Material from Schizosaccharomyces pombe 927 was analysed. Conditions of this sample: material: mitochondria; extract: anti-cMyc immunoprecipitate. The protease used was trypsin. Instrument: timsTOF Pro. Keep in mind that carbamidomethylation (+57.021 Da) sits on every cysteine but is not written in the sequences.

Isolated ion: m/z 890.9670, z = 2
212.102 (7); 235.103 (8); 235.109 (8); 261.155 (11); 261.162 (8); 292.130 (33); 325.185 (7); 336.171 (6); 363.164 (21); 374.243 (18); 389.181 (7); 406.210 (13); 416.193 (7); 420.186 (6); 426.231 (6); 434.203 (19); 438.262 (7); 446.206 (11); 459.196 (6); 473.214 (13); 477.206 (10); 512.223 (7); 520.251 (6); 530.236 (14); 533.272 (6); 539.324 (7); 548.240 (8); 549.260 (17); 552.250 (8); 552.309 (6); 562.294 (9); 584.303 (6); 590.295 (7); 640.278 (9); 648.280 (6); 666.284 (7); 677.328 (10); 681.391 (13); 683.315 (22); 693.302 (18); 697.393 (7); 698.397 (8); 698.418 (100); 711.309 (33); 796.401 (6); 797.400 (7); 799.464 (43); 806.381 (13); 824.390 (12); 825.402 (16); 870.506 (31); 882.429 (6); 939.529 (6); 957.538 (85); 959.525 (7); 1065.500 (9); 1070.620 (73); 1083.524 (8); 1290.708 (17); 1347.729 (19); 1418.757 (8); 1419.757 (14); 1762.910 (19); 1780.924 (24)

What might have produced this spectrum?
SFGAAGGYISATPNIINK
Reliability: 0.99
Alternatives: n/a

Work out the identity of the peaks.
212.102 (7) [int. PN]; 235.103 (8) [unassigned]; 235.109 (8) [b2]; 261.155 (11) [y2]; 261.162 (8) [unassigned]; 292.130 (33) [b3]; 325.185 (7) [int. PNI]; 336.171 (6) [unassigned]; 363.164 (21) [b4]; 374.243 (18) [y3]; 389.181 (7) [unassigned]; 406.210 (13) [a5]; 416.193 (7) [b5-H2O]; 420.186 (6) [unassigned]; 426.231 (6) [int. TPNI]; 434.203 (19) [b5]; 438.262 (7) [unassigned]; 446.206 (11) [unassigned]; 459.196 (6) [unassigned]; 473.214 (13) [b6-H2O]; 477.206 (10) [unassigned]; 512.223 (7) [unassigned]; 520.251 (6) [a7]; 530.236 (14) [b7-H2O]; 533.272 (6) [unassigned]; 539.324 (7) [unassigned]; 548.240 (8) [b7]; 549.260 (17) [unassigned]; 552.250 (8) [unassigned]; 552.309 (6) [unassigned]; 562.294 (9) [unassigned]; 584.303 (6) [unassigned]; 590.295 (7) [unassigned]; 640.278 (9) [unassigned]; 648.280 (6) [unassigned]; 666.284 (7) [unassigned]; 677.328 (10) [unassigned]; 681.391 (13) [y6-NH3]; 683.315 (22) [a8]; 693.302 (18) [b8-H2O]; 697.393 (7) [unassigned]; 698.397 (8) [unassigned]; 698.418 (100) [y6]; 711.309 (33) [b8]; 796.401 (6) [a9]; 797.400 (7) [unassigned]; 799.464 (43) [y7]; 806.381 (13) [b9-H2O]; 824.390 (12) [b9]; 825.402 (16) [unassigned]; 870.506 (31) [y8]; 882.429 (6) [unassigned]; 939.529 (6) [y9-H2O]; 957.538 (85) [y9]; 959.525 (7) [unassigned]; 1065.500 (9) [b12-H2O]; 1070.620 (73) [y10]; 1083.524 (8) [b12]; 1290.708 (17) [y12]; 1347.729 (19) [y13]; 1418.757 (8) [y14]; 1419.757 (14) [y14 M+1]; 1762.910 (19) [unassigned]; 1780.924 (24) [precursor]

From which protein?
Serine palmitoyltransferase 2 (lcb2, Q09925), residues 399 to 416.

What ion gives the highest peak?
mz=698.418; ion=y6; description=the last 6 residues (PNIINK), charge 1+

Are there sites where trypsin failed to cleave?
No, none.